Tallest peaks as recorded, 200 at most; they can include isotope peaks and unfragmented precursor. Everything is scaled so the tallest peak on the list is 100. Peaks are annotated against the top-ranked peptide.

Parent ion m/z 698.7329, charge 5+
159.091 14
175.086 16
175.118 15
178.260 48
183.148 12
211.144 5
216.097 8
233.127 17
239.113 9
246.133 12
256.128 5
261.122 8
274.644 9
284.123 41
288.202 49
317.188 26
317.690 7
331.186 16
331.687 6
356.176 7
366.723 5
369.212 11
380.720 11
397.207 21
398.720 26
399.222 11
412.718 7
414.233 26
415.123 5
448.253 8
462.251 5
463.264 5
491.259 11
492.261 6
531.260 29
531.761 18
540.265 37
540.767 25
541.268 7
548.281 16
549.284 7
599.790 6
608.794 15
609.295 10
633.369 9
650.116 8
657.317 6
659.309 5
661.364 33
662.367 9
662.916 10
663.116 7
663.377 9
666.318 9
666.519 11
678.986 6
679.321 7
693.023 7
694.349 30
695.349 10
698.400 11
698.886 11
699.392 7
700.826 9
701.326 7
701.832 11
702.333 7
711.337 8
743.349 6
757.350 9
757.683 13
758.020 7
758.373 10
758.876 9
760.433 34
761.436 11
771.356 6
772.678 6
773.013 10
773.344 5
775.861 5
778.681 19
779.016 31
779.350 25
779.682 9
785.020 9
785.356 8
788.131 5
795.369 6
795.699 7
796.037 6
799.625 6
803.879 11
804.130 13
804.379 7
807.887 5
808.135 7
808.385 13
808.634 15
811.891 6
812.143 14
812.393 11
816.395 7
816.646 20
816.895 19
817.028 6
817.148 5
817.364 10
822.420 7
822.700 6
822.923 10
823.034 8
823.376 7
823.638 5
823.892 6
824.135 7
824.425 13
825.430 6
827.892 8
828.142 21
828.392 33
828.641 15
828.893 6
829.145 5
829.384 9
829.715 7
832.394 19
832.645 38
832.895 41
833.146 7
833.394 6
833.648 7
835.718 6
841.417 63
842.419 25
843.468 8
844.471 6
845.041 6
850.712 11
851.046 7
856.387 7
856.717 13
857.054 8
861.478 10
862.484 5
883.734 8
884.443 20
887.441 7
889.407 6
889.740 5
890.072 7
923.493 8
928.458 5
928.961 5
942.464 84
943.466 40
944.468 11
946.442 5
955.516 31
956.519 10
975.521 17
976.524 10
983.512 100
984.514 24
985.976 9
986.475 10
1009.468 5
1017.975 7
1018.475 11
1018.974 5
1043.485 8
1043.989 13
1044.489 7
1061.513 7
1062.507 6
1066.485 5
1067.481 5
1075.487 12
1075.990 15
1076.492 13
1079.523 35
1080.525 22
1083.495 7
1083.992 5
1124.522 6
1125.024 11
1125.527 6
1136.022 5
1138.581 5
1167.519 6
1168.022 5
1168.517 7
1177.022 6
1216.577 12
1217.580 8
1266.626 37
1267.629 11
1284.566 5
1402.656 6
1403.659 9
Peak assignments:
- y1 +R, 175.118
- y2 +L, 288.202
- y5 +YNE, 694.349
- y6 +F, 841.417
- y7 +T, 942.464
- y8 +H, 1079.523
- y8^2, 540.265
- y9 +H, 1216.577
- y9^2, 608.794
- y10 +W, 1402.656
- y10^2, 701.832
- y11^2 +I, 758.373
- y12^2 +K, 822.420
- y15^2 +DM[Oxidation]E, 1017.975
- y15^3, 678.986
- y16^2 +D, 1075.487
- y18^3 +NW[Oxidation], 822.700
- y19^3 +T, 856.387
- b2 +YP, 261.122
- b8, 923.493
- b8^2, 462.251
- b10 +TN, 1138.581
- b21^3, 883.734
- y8-H2O, 1061.513
- y8-H2O^2, 531.260
- y9-H2O^2, 599.790
- y15-CH4SO^2, 985.976
- y15-NH3^2, 1009.468
- y16-CH4SO^2, 1043.485
- y16-H2O^2, 1066.485
- y17-H2O^2, 1167.519
- a2, 233.127
- imm W, 159.091
- y8-H2O^2+i, 531.761
- y8^2+i, 540.767
- y8^2+2i, 541.268
- y9^2+i, 609.295
- y15^3+i, 679.321
- y5+i, 695.349
- y10^2+i, 702.333
- y11^2+i, 758.876
- y12^2+i, 822.923
- y18^3+i, 823.034
- y18^3+2i, 823.376
- y6+i, 842.419
- y19^3+i, 856.717
- y19^3+2i, 857.054
- y7+i, 943.466
- y7+2i, 944.468
- y15-CH4SO^2+i, 986.475
- y15^2+i, 1018.475
- y15^2+2i, 1018.974
- y16-CH4SO^2+i, 1043.989
- y16-CH4SO^2+2i, 1044.489
- y8-H2O+i, 1062.507
- y16^2+i, 1075.990
- y16^2+2i, 1076.492
- y8+i, 1080.525
- y17-H2O^2+i, 1168.022
- y17-H2O^2+2i, 1168.517
- y9+i, 1217.580
- y10+i, 1403.659
Interpretation: YPIEHGIITNW[Oxidation]DDM[Oxidation]EKIWHHTFYNELR - favoured, 70%

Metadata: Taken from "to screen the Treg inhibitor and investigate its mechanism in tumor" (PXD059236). The biological source of the sample is Homo sapiens. Conditions of this sample: strain: HEK293T expressing RUNX1-Clu-Myc; genotype: overexpression of RUNX1-Clu-Myc; treatment: MG132 then Lanatoside C; dose: MG132 5 µM; time: MG132 1 h, then Lanatoside C 6 h. Proteolytic enzyme: trypsin. MS/MS on Orbitrap Fusion Lumos, fragmentation by HCD.